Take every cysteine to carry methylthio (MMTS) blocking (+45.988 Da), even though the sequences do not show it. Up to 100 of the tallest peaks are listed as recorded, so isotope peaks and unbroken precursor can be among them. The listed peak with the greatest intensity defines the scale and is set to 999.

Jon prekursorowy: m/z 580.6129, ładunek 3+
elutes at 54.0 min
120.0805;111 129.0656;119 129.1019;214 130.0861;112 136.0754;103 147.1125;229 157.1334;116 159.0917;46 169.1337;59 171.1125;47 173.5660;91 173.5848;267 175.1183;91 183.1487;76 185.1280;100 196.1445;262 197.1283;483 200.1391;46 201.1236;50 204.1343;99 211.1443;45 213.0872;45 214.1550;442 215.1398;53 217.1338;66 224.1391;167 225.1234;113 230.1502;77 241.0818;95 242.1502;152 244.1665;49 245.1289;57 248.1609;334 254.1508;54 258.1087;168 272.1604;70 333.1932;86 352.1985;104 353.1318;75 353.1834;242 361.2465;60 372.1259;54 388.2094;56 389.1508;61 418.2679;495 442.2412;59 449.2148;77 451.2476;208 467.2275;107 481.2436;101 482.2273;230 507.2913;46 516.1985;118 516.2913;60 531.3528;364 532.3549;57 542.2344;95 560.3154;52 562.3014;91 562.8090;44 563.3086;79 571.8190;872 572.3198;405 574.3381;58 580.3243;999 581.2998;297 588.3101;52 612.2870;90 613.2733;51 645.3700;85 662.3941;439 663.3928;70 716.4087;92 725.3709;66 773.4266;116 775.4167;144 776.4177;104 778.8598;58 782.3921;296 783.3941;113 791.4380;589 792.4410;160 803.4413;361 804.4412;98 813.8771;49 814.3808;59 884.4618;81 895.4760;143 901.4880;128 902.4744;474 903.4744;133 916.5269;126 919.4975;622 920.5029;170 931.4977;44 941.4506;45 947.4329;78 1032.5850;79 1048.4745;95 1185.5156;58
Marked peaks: 147.1125 is y1, 204.1343 is y2, 353.1318 is y3, 516.1985 is y4, 1048.4745 is y9, 1185.5156 is y10, 813.8771 is y15^2, 185.1280 is b2, 129.1019 is y1-H2O, 130.0861 is y1-NH3, 775.4167 is b8-H2O, 388.2094 is b8-H2O^2, 481.2436 is b10-NH3^2, 157.1334 is a2, 120.0805 is imm F, 136.0754 is imm Y, 776.4177 is b8-H2O M+1, 814.3808 is y15^2 M+1
Hits:
1. IAAEGIHTGQFVYCGK [good, 90%]
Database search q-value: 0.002

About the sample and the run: Sample from Mus musculus. Sample conditions: material: lacrimal gland; strain: NOR/LtJ (NOD-derived); health: Sjögren's disease model (dry eye); time: 38 weeks of age; extract: urea lysate, S-Trap tryptic digest. The digest was prepared with trypsin. Spectra were acquired by HCD fragmentation; the instrument was Orbitrap Fusion ETD.